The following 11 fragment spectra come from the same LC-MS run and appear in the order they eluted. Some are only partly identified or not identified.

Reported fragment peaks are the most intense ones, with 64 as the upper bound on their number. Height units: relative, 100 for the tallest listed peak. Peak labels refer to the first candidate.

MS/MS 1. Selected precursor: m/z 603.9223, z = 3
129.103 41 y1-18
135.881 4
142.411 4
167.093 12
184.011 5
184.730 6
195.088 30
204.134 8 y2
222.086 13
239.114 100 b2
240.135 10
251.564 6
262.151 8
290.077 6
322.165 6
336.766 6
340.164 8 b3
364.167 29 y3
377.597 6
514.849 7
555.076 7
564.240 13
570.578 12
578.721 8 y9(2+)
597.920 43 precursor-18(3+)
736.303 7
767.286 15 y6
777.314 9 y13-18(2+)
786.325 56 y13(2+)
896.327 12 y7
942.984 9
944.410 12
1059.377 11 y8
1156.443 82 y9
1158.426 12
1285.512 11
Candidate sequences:
- THTGEKPYEC[+57.0215]NQ[+0.9840]C[+57.0215]GK 15%
- THTGEKPYEC[+57.0215]N[+0.9840]QC[+57.0215]GK 15%
Localization is not certain.

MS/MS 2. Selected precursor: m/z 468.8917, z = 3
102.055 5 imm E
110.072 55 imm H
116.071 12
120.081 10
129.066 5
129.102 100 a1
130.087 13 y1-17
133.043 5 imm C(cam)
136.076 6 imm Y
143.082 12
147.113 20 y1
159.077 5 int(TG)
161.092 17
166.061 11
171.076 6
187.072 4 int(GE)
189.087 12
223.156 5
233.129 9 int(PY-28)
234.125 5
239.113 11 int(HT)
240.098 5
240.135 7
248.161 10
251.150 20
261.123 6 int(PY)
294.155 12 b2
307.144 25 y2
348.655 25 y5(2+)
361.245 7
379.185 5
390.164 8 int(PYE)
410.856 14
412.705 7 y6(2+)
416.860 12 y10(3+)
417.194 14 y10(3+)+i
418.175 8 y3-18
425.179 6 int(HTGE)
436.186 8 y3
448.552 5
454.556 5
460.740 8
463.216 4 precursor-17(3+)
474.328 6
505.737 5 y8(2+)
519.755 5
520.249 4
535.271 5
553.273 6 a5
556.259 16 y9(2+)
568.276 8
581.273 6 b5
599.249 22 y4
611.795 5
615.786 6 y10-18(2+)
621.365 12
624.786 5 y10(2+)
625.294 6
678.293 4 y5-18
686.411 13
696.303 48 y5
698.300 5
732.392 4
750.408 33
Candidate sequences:
- [+43.0058]-IHTGEKPYEC[+57.0215]K 90%
- [+43.0058]-LHTGEKPYEC[+57.0215]K 10%
These differ only by I and L, which have the same mass.
Modifications: carbamylation on the N-terminus and carbamidomethylation on C10
Calculated monoisotopic mass: 1403.6504 Da

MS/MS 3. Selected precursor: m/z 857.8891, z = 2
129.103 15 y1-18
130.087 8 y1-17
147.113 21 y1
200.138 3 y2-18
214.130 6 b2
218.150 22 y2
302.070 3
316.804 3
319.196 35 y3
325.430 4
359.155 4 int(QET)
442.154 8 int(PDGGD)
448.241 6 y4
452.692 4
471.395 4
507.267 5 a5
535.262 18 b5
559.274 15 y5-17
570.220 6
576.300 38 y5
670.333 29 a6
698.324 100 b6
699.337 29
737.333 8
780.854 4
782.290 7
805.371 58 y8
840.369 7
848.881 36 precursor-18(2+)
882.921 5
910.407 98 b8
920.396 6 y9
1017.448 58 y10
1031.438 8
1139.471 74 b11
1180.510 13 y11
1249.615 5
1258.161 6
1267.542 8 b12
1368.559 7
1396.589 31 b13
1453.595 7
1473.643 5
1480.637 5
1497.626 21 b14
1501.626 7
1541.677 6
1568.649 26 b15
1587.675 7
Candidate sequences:
- GRSSFYPDGGDQETAK 99%
Modifications: none
Calculated monoisotopic mass: 1713.7594 Da
Species: Homo sapiens

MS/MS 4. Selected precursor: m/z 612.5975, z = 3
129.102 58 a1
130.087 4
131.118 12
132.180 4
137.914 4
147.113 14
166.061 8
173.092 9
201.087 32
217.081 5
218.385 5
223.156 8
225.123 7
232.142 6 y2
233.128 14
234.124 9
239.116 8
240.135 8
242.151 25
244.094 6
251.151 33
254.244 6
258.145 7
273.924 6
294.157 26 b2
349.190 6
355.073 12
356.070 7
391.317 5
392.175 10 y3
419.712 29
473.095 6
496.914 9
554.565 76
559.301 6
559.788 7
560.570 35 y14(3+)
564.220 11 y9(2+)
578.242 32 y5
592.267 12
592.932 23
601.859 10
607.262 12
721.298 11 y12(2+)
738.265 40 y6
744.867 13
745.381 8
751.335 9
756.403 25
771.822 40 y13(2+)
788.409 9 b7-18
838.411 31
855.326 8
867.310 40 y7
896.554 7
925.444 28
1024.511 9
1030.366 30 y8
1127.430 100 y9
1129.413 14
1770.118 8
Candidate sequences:
- [+43.0058]-IHTGEKPYEC[+57.0215]GEC[+57.0215]GR 99%
Modifications: carbamylation on the N-terminus, carbamidomethylation on C10 and carbamidomethylation on C13
Calculated monoisotopic mass: 1834.7727 Da
Species: Homo sapiens

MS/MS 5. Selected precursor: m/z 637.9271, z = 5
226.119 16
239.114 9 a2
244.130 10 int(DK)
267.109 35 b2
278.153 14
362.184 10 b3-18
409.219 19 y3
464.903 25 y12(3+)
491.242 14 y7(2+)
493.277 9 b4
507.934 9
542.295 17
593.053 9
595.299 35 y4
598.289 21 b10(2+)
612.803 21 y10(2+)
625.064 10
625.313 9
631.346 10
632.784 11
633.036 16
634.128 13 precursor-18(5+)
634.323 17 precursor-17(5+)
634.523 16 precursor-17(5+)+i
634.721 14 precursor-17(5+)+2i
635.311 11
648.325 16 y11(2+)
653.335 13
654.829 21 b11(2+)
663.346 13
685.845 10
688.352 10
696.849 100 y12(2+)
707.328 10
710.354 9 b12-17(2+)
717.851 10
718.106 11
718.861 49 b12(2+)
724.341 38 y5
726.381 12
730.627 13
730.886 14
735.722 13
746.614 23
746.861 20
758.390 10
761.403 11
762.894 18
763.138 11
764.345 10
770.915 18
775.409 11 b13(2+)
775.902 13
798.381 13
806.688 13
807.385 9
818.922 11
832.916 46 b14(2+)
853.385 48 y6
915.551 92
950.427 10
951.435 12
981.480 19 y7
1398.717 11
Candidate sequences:
- HELLNSTREDLQLDKPASGVKEEWYAR picked at isotope +1 90%
Modifications: none
Calculated monoisotopic mass: 3183.5949 Da
Species: Homo sapiens

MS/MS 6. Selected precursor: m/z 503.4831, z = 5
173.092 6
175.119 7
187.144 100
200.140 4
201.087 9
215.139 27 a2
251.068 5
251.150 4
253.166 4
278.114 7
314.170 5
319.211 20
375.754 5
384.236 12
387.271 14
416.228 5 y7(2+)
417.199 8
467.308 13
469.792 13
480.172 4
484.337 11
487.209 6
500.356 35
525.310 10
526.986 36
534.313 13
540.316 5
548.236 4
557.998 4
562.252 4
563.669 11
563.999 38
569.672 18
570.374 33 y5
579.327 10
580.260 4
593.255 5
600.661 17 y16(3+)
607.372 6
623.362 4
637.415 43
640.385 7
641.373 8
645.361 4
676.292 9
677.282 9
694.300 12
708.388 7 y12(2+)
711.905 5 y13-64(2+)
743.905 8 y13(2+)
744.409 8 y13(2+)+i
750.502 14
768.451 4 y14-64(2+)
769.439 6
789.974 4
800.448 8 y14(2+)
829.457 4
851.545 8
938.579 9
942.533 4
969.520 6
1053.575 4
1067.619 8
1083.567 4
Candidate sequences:
- LETRTLAEIAKVELDNM[+15.9949]PLRGK 90%
Modifications: oxidation on M17
Calculated monoisotopic mass: 2512.3683 Da
Species: Homo sapiens

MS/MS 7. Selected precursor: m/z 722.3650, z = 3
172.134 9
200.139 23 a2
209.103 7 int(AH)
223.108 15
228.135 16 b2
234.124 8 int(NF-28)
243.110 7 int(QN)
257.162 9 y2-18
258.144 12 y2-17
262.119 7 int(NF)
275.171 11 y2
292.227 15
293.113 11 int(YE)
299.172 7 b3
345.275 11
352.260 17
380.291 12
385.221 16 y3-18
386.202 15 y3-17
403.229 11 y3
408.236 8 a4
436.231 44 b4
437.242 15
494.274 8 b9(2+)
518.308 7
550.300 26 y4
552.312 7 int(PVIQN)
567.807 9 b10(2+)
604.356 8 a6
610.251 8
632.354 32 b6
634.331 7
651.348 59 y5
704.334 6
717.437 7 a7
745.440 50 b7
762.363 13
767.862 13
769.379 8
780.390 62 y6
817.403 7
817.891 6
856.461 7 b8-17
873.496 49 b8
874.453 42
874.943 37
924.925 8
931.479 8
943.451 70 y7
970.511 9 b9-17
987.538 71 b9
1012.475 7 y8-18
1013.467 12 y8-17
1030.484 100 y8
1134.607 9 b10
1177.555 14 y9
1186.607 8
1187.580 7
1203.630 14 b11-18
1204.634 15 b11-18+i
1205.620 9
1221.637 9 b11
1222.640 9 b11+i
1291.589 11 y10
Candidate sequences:
- NLAHPVIQNFSYETFQQK picked at isotope +1 90%
Modifications: none
Calculated monoisotopic mass: 2163.0749 Da
Species: Homo sapiens

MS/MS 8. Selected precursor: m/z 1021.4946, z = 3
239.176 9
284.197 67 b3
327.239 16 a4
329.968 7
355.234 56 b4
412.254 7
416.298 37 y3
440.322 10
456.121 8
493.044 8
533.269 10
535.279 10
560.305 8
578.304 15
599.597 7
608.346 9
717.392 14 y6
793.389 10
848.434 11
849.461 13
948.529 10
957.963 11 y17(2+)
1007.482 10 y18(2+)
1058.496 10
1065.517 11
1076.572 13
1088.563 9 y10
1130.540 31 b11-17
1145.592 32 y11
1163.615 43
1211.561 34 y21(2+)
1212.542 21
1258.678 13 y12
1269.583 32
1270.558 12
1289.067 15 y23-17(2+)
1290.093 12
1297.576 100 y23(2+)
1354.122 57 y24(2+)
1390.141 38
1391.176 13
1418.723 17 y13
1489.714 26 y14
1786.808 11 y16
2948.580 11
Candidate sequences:
- GLLALGDYMNVQC[+57.0215]HAC[+57.0215]IGGTNVGEDIRK picked at isotope +1 90%
Modifications: carbamidomethylation on C13 and carbamidomethylation on C16
Calculated monoisotopic mass: 3060.4579 Da
Species: Homo sapiens

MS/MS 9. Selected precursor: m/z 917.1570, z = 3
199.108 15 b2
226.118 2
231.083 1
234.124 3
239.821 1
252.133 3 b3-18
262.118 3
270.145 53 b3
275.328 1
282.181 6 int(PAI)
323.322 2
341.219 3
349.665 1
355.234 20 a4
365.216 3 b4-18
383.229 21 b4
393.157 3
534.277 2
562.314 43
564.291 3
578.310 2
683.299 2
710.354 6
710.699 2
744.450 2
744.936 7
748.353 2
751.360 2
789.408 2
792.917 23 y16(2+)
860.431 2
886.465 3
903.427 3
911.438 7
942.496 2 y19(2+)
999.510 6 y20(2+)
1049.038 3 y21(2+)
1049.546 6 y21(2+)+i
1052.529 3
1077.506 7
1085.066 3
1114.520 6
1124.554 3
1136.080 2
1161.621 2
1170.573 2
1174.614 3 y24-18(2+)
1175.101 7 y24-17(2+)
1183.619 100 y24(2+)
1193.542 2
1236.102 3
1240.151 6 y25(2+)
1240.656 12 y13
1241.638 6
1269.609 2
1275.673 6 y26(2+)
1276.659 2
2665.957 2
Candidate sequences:
- TPAIPTAVNLADSRTPAAAAAMNLASPR picked at isotope +1 90%
Modifications: none
Calculated monoisotopic mass: 2747.4388 Da
Species: Homo sapiens

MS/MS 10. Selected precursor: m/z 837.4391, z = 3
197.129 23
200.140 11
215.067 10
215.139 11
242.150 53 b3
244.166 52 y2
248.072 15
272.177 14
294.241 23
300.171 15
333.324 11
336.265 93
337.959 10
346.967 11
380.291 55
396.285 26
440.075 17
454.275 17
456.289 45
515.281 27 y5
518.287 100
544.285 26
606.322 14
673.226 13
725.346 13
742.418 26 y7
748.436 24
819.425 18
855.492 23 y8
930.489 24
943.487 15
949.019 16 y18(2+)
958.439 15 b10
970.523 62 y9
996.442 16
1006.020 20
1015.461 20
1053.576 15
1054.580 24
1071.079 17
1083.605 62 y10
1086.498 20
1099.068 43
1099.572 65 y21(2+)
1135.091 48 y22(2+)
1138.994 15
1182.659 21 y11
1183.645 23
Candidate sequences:
- AAVAGEDGRMIAGQ[+0.9840]VLDINLAAEPK 65%
- AAVAGEDGRMIAGQVLDINLAAEPK picked at isotope +1 25%
The 1 Da shift has two readings: isotope or deamidation.
Species: Homo sapiens

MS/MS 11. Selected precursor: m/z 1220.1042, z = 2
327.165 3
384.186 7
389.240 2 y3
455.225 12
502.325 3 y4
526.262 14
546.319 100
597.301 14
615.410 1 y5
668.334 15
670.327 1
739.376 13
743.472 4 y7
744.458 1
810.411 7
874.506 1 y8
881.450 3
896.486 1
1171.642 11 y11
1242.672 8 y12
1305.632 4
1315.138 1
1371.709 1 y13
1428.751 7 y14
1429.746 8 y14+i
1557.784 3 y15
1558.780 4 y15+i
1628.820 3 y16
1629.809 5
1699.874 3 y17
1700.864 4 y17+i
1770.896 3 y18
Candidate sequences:
- [+43.0058]-AAAAGAAAAAAAEGEAPAEMGALLLEK 90%
Modifications: carbamylation on the N-terminus
Calculated monoisotopic mass: 2438.2111 Da
Species: Homo sapiens

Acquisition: The sample originates from Homo sapiens. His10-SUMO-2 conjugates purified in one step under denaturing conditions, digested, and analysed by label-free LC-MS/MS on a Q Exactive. Recorded for this sample: strain: U2OS; treatment: untreated; time: 0 h; extract: His10-SUMO-2 conjugate purification (denaturing). Protein cleavage by trypsin. The fragments were produced by HCD.